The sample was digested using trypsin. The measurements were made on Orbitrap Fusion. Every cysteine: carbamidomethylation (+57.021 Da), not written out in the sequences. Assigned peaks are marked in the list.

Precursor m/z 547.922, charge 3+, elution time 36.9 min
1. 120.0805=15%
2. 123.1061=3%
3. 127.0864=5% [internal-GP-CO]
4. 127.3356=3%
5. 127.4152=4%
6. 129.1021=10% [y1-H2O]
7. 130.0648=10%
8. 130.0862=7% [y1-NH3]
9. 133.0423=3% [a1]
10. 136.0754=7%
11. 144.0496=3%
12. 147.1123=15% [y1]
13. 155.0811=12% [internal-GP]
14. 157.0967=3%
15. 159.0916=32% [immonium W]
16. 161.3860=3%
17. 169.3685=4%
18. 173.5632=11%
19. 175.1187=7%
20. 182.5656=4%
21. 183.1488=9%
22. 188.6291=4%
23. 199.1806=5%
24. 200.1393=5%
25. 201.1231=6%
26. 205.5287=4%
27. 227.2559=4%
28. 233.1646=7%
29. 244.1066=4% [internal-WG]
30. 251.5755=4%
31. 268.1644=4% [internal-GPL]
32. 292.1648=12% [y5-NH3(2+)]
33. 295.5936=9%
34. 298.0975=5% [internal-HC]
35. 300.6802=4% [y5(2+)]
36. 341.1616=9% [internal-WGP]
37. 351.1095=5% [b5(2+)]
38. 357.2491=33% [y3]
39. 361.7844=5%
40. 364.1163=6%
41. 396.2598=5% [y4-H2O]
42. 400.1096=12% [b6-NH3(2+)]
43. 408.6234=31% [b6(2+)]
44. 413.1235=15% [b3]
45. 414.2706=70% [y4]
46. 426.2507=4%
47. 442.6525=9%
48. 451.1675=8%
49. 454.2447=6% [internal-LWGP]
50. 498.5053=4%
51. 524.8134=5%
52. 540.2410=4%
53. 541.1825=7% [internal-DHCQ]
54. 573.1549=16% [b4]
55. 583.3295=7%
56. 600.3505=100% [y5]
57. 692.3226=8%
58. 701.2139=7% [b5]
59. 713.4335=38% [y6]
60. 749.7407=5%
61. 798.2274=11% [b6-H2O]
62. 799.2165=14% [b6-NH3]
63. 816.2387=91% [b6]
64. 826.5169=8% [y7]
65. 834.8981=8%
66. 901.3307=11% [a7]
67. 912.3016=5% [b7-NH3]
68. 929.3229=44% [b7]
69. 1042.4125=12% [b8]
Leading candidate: CDHCQDLLWGPLK (high, 99%)
Molecular formula: C71H108N20O21S2 | Monoisotopic mass: 1640.7439 Da | Matched intensity: 76% | Bonds covered: 9 of 12 | Observed mass: 1640.744 Da | Order not fixed by the main ion series: C1-H3, P11-L12